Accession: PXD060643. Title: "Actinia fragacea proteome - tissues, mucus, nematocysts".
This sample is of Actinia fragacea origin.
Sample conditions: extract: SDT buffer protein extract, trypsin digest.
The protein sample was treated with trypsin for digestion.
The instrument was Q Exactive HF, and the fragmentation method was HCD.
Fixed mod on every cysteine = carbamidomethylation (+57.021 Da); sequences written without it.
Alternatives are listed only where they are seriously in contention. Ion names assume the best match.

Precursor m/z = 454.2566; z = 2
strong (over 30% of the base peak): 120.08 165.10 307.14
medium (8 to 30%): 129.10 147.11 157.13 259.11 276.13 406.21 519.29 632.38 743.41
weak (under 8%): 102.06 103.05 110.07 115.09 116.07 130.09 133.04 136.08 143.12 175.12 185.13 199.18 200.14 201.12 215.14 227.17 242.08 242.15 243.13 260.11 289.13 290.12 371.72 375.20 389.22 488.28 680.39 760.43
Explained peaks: 120.08: immonium F | 307.14: y2 | 276.13: b2 | 406.21: y3 | 632.38: y5 | 129.10: y1-H2O | 147.11: y1 | 519.29: y4 | 259.11: b2-NH3 | 743.41: y6-NH3 | 227.17: internal LI | 260.11: internal VC | 130.09: y1-NH3 | 133.04: immonium C(cam) | 199.18: internal LI-CO | 389.22: b3 | 760.43: y6 | 289.13: y2-H2O | 242.15: internal QL | 290.12: y2-NH3
Top candidate: FQLIVCK
Match probability: 99%
Next best: none
Cleavages seen: 6 of 6 | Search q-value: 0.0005 | From protein: Carnitine O-palmitoyltransferase 2, mitochondrial-like (LOC116303285, A0A6P8IP86)